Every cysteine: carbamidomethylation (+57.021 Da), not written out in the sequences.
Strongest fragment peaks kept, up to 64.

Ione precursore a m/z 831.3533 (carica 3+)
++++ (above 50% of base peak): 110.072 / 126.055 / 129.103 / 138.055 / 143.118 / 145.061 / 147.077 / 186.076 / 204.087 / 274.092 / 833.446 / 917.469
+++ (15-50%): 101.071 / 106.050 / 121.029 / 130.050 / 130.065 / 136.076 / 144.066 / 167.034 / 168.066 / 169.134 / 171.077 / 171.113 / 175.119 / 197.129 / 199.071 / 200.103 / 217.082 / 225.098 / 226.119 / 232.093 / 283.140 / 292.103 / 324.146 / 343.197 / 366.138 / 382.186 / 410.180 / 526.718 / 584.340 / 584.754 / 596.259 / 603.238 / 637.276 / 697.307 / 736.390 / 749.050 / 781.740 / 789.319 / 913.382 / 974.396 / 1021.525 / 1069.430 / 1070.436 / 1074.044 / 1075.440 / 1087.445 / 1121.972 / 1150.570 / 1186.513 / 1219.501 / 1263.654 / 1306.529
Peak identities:
  110.07 imm(H)
  145.06 b2
  974.40 y9
  1306.53 y13
  603.24 y6
  1070.44 b11-H2O iso1
  1069.43 b11-H2O
  913.38 b9
  596.26 b6
  1219.50 y12
  1087.45 b11
  232.09 y3-H2O
  101.07 imm(Q)
  697.31 b7
  789.32 y7
  410.18 b5
  584.75 b12-H2O^2+
  1075.44 y10
  382.19 a5
  637.28 b13^2+
  106.05 y1
  1186.51 b12
  1121.97 b22^2+
Putative IDs: {"GSAGHWTSESSVSGSTGQWHSESGS": "99%"}
Formula: C102H146N32O42 | Monoisotopic mass: 2491.0272 Da | Precursor error: +4.3 ppm | Bonds covered: 14 of 24 | From protein: Fibrinogen alpha chain (FGA, P02671) | Position in protein: 368-392 | Protein's organism: Homo sapiens | Measured neutral mass: 2491.038 Da | Order taken from the database: G1-S2, A3-H5, S8-E9, G14-S15, G17-Q18, H20-E22, S23-G24

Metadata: The sample derives from Homo sapiens. Conditions of this sample: material: plasma; extract: strong anion exchange eluate, 0.4 M NaCl, chondroitinase ABC; method: Q Exactive, HCD. Acquired with HCD fragmentation.